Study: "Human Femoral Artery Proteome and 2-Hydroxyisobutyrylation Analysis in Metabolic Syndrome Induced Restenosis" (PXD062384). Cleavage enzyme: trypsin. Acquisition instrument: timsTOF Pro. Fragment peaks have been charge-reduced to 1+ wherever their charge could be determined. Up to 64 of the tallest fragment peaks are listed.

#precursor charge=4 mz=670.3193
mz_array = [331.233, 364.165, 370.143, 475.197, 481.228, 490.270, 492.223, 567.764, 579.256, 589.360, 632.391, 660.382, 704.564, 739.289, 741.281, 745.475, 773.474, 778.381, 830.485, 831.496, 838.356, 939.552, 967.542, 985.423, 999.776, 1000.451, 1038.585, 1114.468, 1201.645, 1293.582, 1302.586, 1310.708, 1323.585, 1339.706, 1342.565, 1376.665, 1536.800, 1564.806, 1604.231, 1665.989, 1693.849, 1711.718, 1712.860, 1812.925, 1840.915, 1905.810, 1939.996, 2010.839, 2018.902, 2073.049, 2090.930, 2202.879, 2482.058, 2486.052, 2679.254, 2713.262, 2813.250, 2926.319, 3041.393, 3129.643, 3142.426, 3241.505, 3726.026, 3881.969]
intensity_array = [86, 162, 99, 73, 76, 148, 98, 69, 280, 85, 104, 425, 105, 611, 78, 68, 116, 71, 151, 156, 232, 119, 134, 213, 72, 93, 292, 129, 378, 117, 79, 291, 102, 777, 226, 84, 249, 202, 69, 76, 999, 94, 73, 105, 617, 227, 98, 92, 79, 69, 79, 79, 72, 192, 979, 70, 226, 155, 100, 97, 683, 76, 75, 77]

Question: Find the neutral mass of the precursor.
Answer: Applying (m/z − 1.00728) × 4 yields 2677.248 Da.

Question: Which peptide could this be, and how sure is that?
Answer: {"GRYLVALGHAYHPEEFVC(cam)SQC(cam)GK": "99%"}

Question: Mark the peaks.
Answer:
364.165 → y3
492.223 → y4
579.256 → y5
739.289 → y6
370.143 → y6 2+
838.356 → y7
985.423 → y8
1114.468 → y9
1711.718 → y14
1905.810 → y16
2018.902 → y17
490.270 → b4
660.382 → b6
773.474 → b7
830.485 → b8
967.542 → b9
1038.585 → b10
1201.645 → b11
1564.806 → b14
1693.849 → b15
1840.915 → b16
1939.996 → b17
475.197 → y4-NH3
632.391 → a6
745.475 → a7
939.552 → a9
1536.800 → a14
1812.925 → a16
831.496 → b8 M+1

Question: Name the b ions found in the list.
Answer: b4, b6, b7, b8, b9, b10, b11, b14, b15, b16 and b17.

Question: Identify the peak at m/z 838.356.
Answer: m/z 838.356 is assigned as y7, that is, the last 7 residues (VCSQCGK), charge 1+.

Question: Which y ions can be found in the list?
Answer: y3, y4, y5, y6, y7, y8, y9, y14, y16 and y17.